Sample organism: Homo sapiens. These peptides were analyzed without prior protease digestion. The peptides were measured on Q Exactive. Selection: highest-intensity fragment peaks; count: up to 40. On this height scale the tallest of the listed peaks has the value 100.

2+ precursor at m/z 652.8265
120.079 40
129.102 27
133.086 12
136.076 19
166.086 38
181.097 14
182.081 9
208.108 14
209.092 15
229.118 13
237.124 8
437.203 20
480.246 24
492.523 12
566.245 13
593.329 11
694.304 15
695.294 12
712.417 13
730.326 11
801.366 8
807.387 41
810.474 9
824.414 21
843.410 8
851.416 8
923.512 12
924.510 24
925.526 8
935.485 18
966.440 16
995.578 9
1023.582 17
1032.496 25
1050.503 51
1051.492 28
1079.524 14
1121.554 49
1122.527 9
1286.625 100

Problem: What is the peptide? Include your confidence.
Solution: QPLDEELKDAF (prob. 99%)

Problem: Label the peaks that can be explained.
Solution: 1050.503 (b9-H2O), 1121.554 (b10-H2O), 807.387 (b7-H2O), 120.079 (imm. F), 166.086 (y1), 1051.492 (b9-NH3), 480.246 (y4), 437.203 (b4-NH3), 935.485 (b8-H2O), 966.440 (y8), 694.304 (b6-H2O), 209.092 (b2-NH3), 1079.524 (y9), 208.108 (b2-H2O), 566.245 (b5-NH3), 229.118 (internal LD), 695.294 (b6-NH3), 593.329 (y5), 1122.527 (b10-NH3), 237.124 (y2), 851.416 (y7)

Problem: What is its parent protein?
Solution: Sodium/potassium-transporting ATPase subunit alpha-1 (ATP1A1, P05023), residues 528 to 538.

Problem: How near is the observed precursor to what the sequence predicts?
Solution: The deviation from the calculated m/z of 652.8221 is +6.8 ppm.

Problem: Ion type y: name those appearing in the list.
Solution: y1, y2, y4, y5, y7, y8 and y9.

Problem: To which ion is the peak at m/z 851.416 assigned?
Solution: m/z: 851.416 | Ion: y7 | Description: the last 7 residues (EELKDAF), charge 1+